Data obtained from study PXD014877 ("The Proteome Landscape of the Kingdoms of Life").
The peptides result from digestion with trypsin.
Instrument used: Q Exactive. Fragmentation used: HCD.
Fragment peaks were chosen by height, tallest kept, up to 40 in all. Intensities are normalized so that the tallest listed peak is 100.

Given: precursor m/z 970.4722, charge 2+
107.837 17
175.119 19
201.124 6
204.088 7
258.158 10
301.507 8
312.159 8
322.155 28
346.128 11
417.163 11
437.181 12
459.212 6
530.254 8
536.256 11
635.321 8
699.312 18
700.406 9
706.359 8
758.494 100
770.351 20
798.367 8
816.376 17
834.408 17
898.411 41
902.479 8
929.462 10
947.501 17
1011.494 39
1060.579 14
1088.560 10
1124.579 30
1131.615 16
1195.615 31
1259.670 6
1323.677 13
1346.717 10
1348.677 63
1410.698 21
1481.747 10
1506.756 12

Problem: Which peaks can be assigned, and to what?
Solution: 175.12 [y1], 322.16 [y2], 437.18 [y3], 536.26 [y4], 699.31 [y5], 770.35 [y6], 898.41 [y7], 1011.49 [y8], 1124.58 [y9], 1195.62 [y10], 1323.68 [y11], 1410.70 [y12], 1481.75 [y13], 201.12 [b2], 459.21 [b4], 816.38 [b8], 929.46 [b9], 258.16 [y2-CH4SO], 834.41 [y7-CH4SO], 947.50 [y8-CH4SO], 1060.58 [y9-CH4SO], 1131.62 [y10-CH4SO], 1259.67 [y11-CH4SO], 1346.72 [y12-CH4SO], 312.16 [b3-H2O], 798.37 [b8-H2O], 346.13 [int(SEE)], 417.16 [int(SEEA)]

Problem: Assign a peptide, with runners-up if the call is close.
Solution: LSEEASQALIQAYVDM[+15.9949]R
Confidence in the match: 99%
Alternatives: none found

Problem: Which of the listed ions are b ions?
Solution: b2, b4, b8 and b9.

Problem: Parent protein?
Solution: DNA replication licensing factor MCM4 (MCM4, E1C2U4, Gallus gallus), residues 698 to 714.

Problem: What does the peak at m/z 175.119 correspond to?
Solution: That's y1 at m/z 175.119, in other words the last residue (R), charge 1+.